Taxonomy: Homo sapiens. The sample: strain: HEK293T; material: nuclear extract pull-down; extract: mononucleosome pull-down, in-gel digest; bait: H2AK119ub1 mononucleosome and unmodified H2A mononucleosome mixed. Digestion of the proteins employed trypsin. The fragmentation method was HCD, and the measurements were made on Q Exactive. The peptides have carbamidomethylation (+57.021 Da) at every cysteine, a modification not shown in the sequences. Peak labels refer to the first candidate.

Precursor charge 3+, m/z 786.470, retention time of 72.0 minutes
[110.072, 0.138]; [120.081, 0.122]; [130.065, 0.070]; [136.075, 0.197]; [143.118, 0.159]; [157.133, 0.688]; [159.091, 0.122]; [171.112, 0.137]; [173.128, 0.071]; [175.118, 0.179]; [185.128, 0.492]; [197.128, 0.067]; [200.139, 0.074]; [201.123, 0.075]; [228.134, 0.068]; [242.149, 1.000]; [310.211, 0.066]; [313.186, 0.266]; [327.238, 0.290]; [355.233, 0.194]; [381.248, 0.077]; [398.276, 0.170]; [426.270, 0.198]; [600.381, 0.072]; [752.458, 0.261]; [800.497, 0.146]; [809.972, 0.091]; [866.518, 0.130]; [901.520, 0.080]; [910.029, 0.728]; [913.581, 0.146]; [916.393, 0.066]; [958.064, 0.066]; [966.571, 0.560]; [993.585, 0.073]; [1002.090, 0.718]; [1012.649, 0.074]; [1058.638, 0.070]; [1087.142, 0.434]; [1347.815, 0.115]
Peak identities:
b3 242.149
y16^2 910.029
y18^2 1002.090
a2 157.133
y17^2 966.571
b2 185.128
y20^2 1087.142
a4 327.238
int. IQA 313.186
y13^2 752.458
b5 426.270
b4 355.233
y1 175.118
a5 398.276
int. LG-28 143.118
y8 913.581
y7 800.497
imm. H 110.072
int. LG 171.112
y15^2 866.518
y12 1347.815
y14^2 809.972
y16-17^2 901.520
int. IS 201.123
y9 1012.649
y5 600.381
int. IS-28 173.128
y19^2 1058.638
y17-17^2 958.064
Match: ALGLAISLDRPHTVLTVIQAIR (confidence 0.99)
Modified residues: none
Formula: C106H185N31O29
Theoretical neutral mass: 2356.3954 Da
Explained intensity: 89%
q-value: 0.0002
Source protein: Transducin beta-like protein 3 (TBL3, Q12788)
Organism: Homo sapiens
Neutral mass: 2356.388 Da
Stretches of unproven order: A1-L2, P11-T13, T16-V17, I18-I21